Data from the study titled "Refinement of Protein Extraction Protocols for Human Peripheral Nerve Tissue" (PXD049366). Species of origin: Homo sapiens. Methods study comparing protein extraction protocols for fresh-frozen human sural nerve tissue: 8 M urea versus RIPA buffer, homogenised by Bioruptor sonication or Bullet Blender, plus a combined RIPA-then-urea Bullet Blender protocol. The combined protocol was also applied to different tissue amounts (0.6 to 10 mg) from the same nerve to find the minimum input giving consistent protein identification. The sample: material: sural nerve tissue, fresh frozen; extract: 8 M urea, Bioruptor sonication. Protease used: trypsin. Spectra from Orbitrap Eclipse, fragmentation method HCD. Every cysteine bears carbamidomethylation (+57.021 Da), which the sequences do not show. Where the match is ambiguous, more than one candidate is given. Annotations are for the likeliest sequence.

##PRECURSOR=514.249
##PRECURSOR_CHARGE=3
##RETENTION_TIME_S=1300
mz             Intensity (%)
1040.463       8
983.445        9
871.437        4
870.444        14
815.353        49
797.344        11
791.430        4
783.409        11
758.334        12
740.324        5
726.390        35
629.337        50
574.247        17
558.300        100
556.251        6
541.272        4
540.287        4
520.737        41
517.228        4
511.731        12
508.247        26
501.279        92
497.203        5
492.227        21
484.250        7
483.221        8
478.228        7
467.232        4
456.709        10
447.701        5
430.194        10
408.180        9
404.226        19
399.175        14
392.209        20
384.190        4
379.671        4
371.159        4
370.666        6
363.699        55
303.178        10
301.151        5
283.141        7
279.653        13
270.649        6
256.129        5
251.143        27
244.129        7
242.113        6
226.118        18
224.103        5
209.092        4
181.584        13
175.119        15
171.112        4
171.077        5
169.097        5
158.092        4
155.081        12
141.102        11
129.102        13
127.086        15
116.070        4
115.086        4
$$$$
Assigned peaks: 175.119 y1, 303.178 y3, 404.226 y4, 501.279 y5, 251.143 y5 2+, 558.300 y6, 279.653 y6 2+, 629.337 y7, 726.390 y8, 363.699 y8 2+, 783.409 y9, 392.209 y9 2+, 870.444 y10, 484.250 y11 2+, 244.129 b2, 301.151 b3, 430.194 b4, 517.228 b5, 574.247 b6, 758.334 b8, 379.671 b8 2+, 815.353 b9, 408.180 b9 2+, 456.709 b10 2+, 983.445 b11, 492.227 b11 2+, 1040.463 b12, 520.737 b12 2+, 158.092 y1-NH3, 540.287 y6-H2O, 541.272 y6-NH3, 270.649 y6-H2O 2+, 226.118 b2-H2O, 283.141 b3-H2O, 740.324 b8-H2O, 370.666 b8-H2O 2+, 371.159 b8-NH3 2+, 797.344 b9-H2O, 399.175 b9-H2O 2+, 447.701 b10-H2O 2+, 483.221 b11-H2O 2+, 511.731 b12-H2O 2+, 508.247 precursor-H2O 3+, 127.086 int. GP-CO, 141.102 int. PA-CO, 155.081 int. GP, 169.097 int. PA, 224.103 int. SGP-H2O, 242.113 int. SGP, 256.129 int. GPT
Proposed peptide: DKGESGPSGPAGPTGAR
Est. probability: 0.99
Theoretical neutral mass: 1539.7277 Da; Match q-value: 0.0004; Termini: one end was not made by the enzyme; Order not fixed by the main ion series: D1-K2, G15-A16